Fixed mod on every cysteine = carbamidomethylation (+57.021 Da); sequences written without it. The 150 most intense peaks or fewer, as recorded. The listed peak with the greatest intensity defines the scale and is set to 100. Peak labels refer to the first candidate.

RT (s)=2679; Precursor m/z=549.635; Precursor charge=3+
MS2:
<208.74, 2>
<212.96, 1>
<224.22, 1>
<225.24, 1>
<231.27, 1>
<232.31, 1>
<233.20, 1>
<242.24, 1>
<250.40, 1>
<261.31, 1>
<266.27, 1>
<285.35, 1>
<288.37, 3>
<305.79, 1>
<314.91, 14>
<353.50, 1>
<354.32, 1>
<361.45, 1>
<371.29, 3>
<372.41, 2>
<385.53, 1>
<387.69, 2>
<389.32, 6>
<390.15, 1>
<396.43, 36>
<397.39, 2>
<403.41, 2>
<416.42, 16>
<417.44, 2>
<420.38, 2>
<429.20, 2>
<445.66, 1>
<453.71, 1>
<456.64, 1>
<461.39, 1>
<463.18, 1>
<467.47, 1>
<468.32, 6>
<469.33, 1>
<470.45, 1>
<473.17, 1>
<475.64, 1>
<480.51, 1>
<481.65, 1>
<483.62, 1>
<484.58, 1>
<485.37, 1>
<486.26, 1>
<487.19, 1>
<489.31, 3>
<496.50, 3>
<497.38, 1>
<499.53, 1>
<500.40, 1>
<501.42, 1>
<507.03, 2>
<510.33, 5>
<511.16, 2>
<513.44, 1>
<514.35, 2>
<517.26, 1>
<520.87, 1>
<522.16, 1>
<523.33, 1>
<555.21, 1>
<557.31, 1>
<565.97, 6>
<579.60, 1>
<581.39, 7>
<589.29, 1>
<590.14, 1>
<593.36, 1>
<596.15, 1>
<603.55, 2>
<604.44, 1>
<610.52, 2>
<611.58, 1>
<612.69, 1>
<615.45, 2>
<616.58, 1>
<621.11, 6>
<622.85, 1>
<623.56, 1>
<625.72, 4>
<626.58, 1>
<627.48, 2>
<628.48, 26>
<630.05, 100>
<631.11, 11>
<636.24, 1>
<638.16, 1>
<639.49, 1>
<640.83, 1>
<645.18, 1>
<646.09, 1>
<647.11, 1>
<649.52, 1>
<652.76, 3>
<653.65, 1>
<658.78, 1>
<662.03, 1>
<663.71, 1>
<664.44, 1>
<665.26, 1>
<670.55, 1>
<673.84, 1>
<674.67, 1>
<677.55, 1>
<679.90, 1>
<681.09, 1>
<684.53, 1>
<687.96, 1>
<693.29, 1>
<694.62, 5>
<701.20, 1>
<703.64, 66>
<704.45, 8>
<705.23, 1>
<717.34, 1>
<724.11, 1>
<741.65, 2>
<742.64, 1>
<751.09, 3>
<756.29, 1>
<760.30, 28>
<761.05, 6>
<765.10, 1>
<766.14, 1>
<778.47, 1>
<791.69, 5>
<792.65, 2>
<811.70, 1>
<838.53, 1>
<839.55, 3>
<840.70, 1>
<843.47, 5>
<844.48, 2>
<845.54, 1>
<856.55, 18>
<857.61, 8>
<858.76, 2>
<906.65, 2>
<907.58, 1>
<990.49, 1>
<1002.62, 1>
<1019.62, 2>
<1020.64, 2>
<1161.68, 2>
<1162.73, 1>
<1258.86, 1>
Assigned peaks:
y3	416.42
y5	628.48
y5^2+	314.91
y6^2+	396.43
y7	906.65
y8^2+	489.31
y10	1161.68
y10^2+	581.39
y11^2+	630.05
y12^2+	703.64
y13^2+	760.30
b3	389.32
b8	856.55
b9	1019.62
b9^2+	510.33
y12-18^2+	694.62
b4-18	468.32
b8-17	839.55
b3 iso1	390.15
y3 iso1	417.44
b4-18 iso1	469.33
b8-17 iso1	840.70
b8 iso1	857.61
y7 iso1	907.58
b9 iso1	1020.64
y10 iso1	1162.73
Candidates:
1. KLFPPSADYPDLRK | very strong, 99%
Modifications: none; Elemental formula: C77H119N19O21; Intensity explained: 67%; Backbone bonds with an ion: 9 of 13; Source protein: Creatine kinase S-type, mitochondrial (CKMT2, P11009); Residues: 46-59; Precursor neutral mass: 1645.883 Da; Residues whose order the peaks leave open: P5-S6, P10-D11, L12-K14

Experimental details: Sample: Gallus gallus. Experimental condition: material: spermatozoa. Proteolysis was carried out with trypsin. Mass spectrometer used: LTQ Orbitrap Velos. Fragments were measured at unit resolution, so match them within 0.5 m/z.